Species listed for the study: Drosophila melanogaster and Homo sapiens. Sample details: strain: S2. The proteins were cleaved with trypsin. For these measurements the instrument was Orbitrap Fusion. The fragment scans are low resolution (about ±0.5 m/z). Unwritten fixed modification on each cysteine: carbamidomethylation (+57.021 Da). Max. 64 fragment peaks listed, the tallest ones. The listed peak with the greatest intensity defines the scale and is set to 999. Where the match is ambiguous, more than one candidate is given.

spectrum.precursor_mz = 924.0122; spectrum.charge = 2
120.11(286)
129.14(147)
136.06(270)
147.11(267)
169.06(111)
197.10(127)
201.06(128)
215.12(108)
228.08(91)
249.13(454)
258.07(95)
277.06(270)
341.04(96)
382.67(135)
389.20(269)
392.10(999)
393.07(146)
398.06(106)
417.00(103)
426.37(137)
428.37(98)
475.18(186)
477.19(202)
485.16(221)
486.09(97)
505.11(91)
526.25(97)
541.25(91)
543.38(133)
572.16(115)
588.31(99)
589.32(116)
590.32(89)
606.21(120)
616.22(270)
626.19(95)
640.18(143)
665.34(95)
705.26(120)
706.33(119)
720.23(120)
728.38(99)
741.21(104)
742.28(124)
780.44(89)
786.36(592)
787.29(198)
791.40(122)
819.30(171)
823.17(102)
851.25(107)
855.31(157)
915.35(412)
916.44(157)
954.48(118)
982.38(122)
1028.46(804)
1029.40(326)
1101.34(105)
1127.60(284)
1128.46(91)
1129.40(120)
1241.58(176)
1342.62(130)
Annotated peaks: {"Imm-Y": 136.06, "y1": 147.11, "a2": 249.13, "y2-H2O": 258.07, "b2": 277.06, "y3": 389.20, "b3": 392.10, "b3 M+1": 393.07, "a4": 477.19, "y4-NH3": 485.16, "y4-NH3 M+1": 486.09, "b4": 505.11, "b5": 606.21, "y5": 616.22, "b6": 720.23, "y13++": 728.38, "y7": 786.36, "y7 M+1": 787.29, "a7": 791.40, "b7": 819.30, "y9": 1028.46, "y9 M+1": 1029.40, "b10-NH3": 1101.34, "y10": 1127.60, "y10 M+1": 1128.46, "y11": 1241.58, "y12": 1342.62}
Sequence: IYDITNVLEGINILEK 0.99
Formula: C84H139N19O27 | Calculated monoisotopic mass: 1846.0088 Da | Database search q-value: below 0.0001 | Stretches of unproven order: I1-Y2, L8-E9, G10-I11, N12-I13, L14-E15